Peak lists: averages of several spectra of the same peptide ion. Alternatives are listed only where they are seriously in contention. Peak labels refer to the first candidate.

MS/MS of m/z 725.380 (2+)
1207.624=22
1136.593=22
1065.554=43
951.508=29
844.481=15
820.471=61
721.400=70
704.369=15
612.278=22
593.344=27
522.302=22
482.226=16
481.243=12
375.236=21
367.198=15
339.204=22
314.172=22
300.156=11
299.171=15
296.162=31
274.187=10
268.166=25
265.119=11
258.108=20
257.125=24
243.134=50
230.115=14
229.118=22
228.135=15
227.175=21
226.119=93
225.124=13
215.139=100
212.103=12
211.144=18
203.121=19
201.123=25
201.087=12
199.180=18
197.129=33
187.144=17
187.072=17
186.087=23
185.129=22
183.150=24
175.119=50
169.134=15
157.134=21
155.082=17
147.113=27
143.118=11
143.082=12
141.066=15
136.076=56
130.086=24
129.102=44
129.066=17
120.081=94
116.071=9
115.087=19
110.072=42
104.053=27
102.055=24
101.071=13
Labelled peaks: y1 (175.12) | y2 (274.19) | y3 (375.24) | y4 (522.30) | y5 (593.34) | y6 (721.40) | y7 (820.47) | y8 (951.51) | y9 (1065.55) | y10 (1136.59) | y11 (1207.62) | b2 (243.13) | b3 (314.17) | y6-NH3 (704.37) | b2-H2O (225.12) | b3-H2O (296.16) | b4-H2O (367.20) | b5-H2O (481.24) | b5-NH3 (482.23) | b6-H2O (612.28) | a1 (102.06) | a2 (215.14) | int AA-CO (115.09) | int AA (143.08) | int LA-CO (157.13) | int LA (185.13) | int AN (186.09) | int TV (201.12) | int VQ (228.14) | int AAN (257.13) | int VQA (299.17) | imm Q (101.07) | imm M (104.05) | imm F (120.08)
Best match: ELAANMVQAFTVR
Confidence: 0.99
Mods: none
Elemental formula: C63H104N18O19S
Calculated monoisotopic mass: 1448.7446 Da
Matched intensity: 59%
Bond coverage: 11 of 12
From protein: Ribosome association toxin RatA (ratA, P0AGL5)
Residues: 138-150
Taxon: Escherichia coli

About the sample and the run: The sample is from Escherichia coli. Frag. method: HCD.